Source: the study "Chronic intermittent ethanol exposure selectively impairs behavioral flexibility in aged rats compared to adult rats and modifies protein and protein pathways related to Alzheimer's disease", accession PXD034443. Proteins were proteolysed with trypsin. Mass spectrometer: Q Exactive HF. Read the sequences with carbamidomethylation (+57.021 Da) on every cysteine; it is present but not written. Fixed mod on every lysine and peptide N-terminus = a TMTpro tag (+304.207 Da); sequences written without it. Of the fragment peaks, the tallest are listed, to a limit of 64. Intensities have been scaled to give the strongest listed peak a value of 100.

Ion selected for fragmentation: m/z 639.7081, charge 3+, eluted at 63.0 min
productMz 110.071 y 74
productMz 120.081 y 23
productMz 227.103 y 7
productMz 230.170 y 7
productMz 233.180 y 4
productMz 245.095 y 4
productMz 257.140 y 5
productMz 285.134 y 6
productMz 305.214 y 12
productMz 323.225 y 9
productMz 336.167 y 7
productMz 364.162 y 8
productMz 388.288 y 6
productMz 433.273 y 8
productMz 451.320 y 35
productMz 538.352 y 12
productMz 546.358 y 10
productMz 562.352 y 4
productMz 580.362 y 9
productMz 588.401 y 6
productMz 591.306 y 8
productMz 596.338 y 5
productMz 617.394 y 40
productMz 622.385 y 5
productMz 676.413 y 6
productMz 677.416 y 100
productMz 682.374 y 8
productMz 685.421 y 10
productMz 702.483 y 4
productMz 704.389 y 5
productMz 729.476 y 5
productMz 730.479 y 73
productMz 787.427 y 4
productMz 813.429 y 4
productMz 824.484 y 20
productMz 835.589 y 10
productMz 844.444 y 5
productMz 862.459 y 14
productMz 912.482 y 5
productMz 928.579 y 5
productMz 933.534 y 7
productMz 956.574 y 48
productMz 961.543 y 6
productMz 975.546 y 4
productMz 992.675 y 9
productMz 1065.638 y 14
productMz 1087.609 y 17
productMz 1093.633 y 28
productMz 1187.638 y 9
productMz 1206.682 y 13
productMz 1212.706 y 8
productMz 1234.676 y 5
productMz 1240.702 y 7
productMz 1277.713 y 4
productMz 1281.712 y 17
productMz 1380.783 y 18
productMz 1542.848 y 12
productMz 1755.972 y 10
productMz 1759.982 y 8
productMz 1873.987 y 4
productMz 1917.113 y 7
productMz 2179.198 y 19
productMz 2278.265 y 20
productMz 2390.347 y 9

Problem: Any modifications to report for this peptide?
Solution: Nope.

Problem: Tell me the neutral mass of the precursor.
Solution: 1916.102 Da, obtained as 3 × (m/z − 1.00728).

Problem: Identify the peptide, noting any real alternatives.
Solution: QLALPEHFPEK
ID confidence: 99%
Could also be: none close

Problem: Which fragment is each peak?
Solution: imm H = 110.071, imm F = 120.081, int. PE = 227.103, int. HF-28 = 257.140, int. HF = 285.134, tag ion = 305.214, int. PEH = 364.162, b1 = 433.273, y1 = 451.320, b2 = 546.358, y2-18 = 562.352, y2 = 580.362, b3 = 617.394, y3 = 677.416, a4 = 702.483, b4 = 730.479, y4 = 824.484, a6 = 928.579, b6 = 956.574, y5 = 961.543, a7 = 1065.638, b7 = 1093.633, y7 = 1187.638, a8 = 1212.706, b8 = 1240.702, p = 1917.113

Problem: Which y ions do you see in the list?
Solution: y1, y2, y3, y4, y5 and y7.

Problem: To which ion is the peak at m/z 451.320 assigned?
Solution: For m/z 451.320, the assignment is y1: the last residue (K), charge 1+.